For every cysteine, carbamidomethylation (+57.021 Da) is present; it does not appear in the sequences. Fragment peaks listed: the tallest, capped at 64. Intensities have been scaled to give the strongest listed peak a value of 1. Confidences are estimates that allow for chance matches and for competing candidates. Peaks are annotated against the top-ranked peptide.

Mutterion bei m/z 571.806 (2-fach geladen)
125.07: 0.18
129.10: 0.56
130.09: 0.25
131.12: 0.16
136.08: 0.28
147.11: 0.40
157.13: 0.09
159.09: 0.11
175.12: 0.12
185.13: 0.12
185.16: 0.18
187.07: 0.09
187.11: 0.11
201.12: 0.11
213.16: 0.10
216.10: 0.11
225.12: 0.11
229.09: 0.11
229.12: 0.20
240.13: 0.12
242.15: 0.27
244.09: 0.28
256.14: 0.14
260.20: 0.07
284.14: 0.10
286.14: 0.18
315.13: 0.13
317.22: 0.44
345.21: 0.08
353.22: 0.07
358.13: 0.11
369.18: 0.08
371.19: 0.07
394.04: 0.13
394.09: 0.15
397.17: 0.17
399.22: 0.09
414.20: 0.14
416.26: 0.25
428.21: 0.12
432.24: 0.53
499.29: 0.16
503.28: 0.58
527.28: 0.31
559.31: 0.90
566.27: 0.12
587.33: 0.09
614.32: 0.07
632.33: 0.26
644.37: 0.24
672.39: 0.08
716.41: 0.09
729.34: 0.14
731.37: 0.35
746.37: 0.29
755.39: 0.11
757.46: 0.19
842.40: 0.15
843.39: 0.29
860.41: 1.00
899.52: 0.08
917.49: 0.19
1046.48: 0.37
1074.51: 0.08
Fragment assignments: [(129.10, "y1-H2O"), (130.09, "y1-NH3"), (147.11, "y1"), (216.10, "a2"), (244.09, "b2"), (260.20, "y2"), (358.13, "b3"), (559.31, "y5"), (672.39, "y6"), (899.52, "y8")]
Proposed sequence: NENLIPDSLK (very high)
Modified residues: none
Theoretical neutral mass: 1141.5979 Da
Source protein: Uncharacterized protein (A0A5K4F5R6)
Organism: Schistosoma mansoni
Residues the ladder does not order: N1-E2, P6-S8

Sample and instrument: Taxonomy: Schistosoma mansoni. Recorded for this sample: material: esophageal fragment of adult worm; time: adult, 45 days after mouse infection. Proteolytic enzyme: trypsin. For these measurements the instrument was Q Exactive HF.